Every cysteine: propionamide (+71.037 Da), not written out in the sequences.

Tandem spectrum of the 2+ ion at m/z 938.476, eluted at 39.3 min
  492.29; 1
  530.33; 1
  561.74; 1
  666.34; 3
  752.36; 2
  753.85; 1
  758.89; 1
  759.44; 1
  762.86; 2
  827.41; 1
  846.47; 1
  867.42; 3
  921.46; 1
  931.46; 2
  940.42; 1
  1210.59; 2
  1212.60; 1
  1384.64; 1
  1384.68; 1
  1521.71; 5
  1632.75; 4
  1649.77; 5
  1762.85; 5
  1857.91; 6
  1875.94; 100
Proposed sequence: IIQHCSNYSTQELLR
Posterior probability: 0.99
PTMs: only the fixed ones; Monoisotopic mass: 1874.9309 Da; Explained intensity: 88%; Backbone bonds with an ion: 9 of 14; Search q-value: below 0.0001
Peak identities: b4 at 492.29, y4 at 530.33, b5 at 666.34, y12-18^2 at 752.36, y6 at 759.44, y7 at 846.47, b7 at 867.42, y10 at 1210.59, y11 at 1384.64, y12 at 1521.71, y13-17 at 1632.75, y13 at 1649.77, y14 at 1762.85, precursor at 1875.94

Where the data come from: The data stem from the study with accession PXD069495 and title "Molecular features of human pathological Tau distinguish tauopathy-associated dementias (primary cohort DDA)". organism=Homo sapiens. Recorded for this sample: material: cerebral cortex; clinical group: chronic traumatic encephalopathy; extract: sarkosyl-insoluble fraction. Cleaved with trypsin. Source instrument: timsTOF Pro.